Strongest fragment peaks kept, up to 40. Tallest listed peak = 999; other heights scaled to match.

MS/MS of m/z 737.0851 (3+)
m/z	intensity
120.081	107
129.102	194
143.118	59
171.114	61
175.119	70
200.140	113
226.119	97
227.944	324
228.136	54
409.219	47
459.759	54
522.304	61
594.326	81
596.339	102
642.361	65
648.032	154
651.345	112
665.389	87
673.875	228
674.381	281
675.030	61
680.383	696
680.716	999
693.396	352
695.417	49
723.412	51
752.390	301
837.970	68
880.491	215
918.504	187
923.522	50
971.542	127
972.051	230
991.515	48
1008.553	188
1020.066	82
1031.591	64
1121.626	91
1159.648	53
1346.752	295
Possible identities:
1. VAPPGLTQVPQIQKTEISFR (almost certain)
Modified residues: none
Elemental formula: C100H165N27O29
Precursor mass error: +3.1 ppm
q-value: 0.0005
Precursor neutral mass: 2208.233 Da
Fragment assignments:
- y(1), 175.119
- y(3), 409.219
- y(4), 522.304
- y(5), 651.345
- y(6), 752.390
- y(7), 880.491
- y(8), 1008.553
- y(9), 1121.626
- y(11), 1346.752
- y(11)++, 673.875
- y(12)++, 723.412
- y(14)++, 837.970
- y(17)++, 971.542
- y(17)+++, 648.032
- y(18)++, 1020.066
- y(18)+++, 680.383
- b(2), 171.114
- y(8)-NH3, 991.515
- a(2), 143.118
- internal PPGLTQ, 594.326
- internal PGLTQV, 596.339
- immonium F, 120.081
- y(11)++ isotope, 674.381
- y(18)+++ isotope, 680.716
- y(17)++ isotope, 972.051

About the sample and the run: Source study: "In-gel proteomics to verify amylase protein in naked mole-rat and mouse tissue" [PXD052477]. Species in the dataset: Mus musculus and Heterocephalus glaber. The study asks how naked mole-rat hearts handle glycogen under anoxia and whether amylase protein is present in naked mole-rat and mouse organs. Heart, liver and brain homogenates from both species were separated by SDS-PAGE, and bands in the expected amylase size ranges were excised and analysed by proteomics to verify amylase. Tissue homogenized in RIPA, SDS-PAGE, gel bands (22-65 kDa) excised, reduced, alkylated, trypsin digested, StageTip cleanup; nanoLC C18 on Orbitrap Exploris 480 with FAIMS (-40/-60 V), DDA top 12. Digestion of the proteins employed trypsin. Instrument and fragmentation method: Orbitrap Exploris 480, HCD.